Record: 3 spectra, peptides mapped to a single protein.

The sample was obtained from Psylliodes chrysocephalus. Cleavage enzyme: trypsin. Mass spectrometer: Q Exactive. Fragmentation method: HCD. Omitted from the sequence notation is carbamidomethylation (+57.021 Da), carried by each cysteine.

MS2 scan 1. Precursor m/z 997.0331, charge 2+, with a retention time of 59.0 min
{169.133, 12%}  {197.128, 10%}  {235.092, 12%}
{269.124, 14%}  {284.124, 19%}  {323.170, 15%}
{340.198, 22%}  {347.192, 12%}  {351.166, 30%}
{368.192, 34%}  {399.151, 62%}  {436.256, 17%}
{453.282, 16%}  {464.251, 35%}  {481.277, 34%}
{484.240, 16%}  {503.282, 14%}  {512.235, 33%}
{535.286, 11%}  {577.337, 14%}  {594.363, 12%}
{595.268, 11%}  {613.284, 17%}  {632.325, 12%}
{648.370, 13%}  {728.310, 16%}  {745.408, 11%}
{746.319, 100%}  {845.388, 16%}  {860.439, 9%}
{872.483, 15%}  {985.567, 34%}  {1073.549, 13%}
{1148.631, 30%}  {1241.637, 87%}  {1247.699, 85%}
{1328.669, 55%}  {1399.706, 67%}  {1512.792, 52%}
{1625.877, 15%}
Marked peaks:
m/z 347.192: y3
m/z 503.282: y5
m/z 632.325: y6
m/z 745.408: y7
m/z 860.439: y8
m/z 1073.549: y11
m/z 1241.637: y13
m/z 1328.669: y14
m/z 1399.706: y15
m/z 1512.792: y16
m/z 1625.877: y17
m/z 269.124: b3
m/z 368.192: b4
m/z 481.277: b5
m/z 594.363: b6
m/z 351.166: b4-NH3
m/z 464.251: b5-NH3
m/z 577.337: b6-NH3
m/z 648.370: b7-NH3
m/z 340.198: a4
m/z 453.282: a5
m/z 169.133: int. PV-CO
m/z 197.128: int. PV
Best hit: NGPVIIASPAGGVDIEGVAEK [firm]

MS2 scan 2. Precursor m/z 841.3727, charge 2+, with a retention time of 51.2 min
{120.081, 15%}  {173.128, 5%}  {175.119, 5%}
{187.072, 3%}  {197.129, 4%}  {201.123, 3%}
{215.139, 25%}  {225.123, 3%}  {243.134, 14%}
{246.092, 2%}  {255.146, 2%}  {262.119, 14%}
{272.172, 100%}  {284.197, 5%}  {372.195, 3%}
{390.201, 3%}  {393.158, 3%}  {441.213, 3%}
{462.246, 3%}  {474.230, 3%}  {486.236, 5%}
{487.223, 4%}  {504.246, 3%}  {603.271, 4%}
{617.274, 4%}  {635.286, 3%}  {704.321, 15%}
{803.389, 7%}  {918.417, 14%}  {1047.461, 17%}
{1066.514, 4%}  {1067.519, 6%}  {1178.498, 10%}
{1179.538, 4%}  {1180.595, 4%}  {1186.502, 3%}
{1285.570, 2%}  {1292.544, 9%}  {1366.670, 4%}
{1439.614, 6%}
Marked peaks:
m/z 175.119: y1
m/z 272.172: y2
m/z 474.230: y4
m/z 603.271: y5
m/z 704.321: y6
m/z 803.389: y7
m/z 918.417: y8
m/z 1047.461: y9
m/z 1178.498: y10
m/z 1292.544: y11
m/z 1439.614: y12
m/z 243.134: b2
m/z 390.201: b3
m/z 504.246: b4
m/z 635.286: b5
m/z 255.146: y2-NH3
m/z 225.123: b2-H2O
m/z 372.195: b3-H2O
m/z 486.236: b4-H2O
m/z 487.223: b4-NH3
m/z 617.274: b5-H2O
m/z 215.139: a2
m/z 173.128: int. VT-CO
m/z 201.123: int. VT
m/z 246.092: int. NM
m/z 262.119: int. FN
m/z 393.158: int. FNM
m/z 120.081: imm(F)
Best hit: EIFNMEDVTESDPR [firm]

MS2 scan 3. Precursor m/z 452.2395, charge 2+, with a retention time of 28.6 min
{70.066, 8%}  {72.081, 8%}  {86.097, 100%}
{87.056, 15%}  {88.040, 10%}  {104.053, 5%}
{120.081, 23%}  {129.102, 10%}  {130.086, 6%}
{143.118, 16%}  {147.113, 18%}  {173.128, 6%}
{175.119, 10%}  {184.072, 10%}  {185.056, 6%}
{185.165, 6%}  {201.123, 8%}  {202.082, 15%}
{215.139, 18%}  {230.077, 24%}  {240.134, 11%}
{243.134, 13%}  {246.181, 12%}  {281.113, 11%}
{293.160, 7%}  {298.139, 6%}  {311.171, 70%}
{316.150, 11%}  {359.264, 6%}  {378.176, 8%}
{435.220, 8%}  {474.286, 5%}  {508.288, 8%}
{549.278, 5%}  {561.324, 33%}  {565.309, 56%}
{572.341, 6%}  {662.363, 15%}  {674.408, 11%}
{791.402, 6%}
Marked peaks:
m/z 147.113: y1
m/z 246.181: y2
m/z 359.264: y3
m/z 561.324: y5
m/z 674.408: y6
m/z 230.077: b2
m/z 129.102: y1-H2O
m/z 130.086: y1-NH3
m/z 87.056: a1
m/z 202.082: a2
m/z 173.128: int. IS-CO
m/z 201.123: int. IS
m/z 298.139: int. DIS-H2O
m/z 316.150: int. DIS
m/z 72.081: imm(V)
m/z 86.097: imm(L/I)
m/z 88.040: imm(D)
Best hit: NDISDIVK [good]

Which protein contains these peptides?
Succinate--CoA ligase [GDP-forming] subunit beta, mitochondrial (PSYICH_LOCUS4622, A0A9P0CNI8).

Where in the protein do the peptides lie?
NDISDIVK (98-105), NGPVIIASPAGGVDIEGVAEK (150-170), EIFNMEDVTESDPR (259-272).

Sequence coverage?
The peptides cover 43 of the 416 residues, i.e. 10%.